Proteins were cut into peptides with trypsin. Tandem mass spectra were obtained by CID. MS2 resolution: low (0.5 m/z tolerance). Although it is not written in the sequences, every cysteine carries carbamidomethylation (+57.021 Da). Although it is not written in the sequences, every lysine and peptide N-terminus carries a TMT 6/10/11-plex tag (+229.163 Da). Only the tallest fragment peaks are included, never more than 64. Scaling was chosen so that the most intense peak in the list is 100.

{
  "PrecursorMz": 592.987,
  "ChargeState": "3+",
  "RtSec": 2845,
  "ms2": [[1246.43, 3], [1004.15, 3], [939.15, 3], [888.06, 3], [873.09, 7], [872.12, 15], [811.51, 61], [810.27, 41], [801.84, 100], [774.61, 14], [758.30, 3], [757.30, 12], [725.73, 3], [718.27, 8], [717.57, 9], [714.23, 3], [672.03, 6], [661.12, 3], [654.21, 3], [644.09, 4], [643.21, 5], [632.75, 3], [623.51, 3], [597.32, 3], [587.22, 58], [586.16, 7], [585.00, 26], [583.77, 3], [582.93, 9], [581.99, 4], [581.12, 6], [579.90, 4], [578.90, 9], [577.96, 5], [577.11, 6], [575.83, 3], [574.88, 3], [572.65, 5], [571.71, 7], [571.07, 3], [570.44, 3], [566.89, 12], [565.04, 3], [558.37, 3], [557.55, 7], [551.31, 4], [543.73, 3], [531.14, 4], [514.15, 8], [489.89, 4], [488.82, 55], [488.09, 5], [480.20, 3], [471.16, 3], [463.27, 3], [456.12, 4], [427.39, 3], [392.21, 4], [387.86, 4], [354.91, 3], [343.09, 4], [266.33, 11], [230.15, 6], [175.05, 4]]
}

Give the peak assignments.
801.84 (b(12)++), 488.82 (y(8)++), 585.00 (b(3)), 872.12 (b(6)), 566.89 (b(3)-H2O), 266.33 (y(4)++), 717.57 (y(12)++), 586.16 (b(3) 13C), 873.09 (b(6) 13C), 672.03 (b(4)), 456.12 (b(2)), 531.14 (y(4)), 343.09 (b(1)), 623.51 (b(9)++), 661.12 (y(11)++), 1246.43 (b(9))

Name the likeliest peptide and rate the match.
LLESEAMNESLRR 0.99

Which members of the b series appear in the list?
b1, b2, b3, b4, b6, b9 and b12.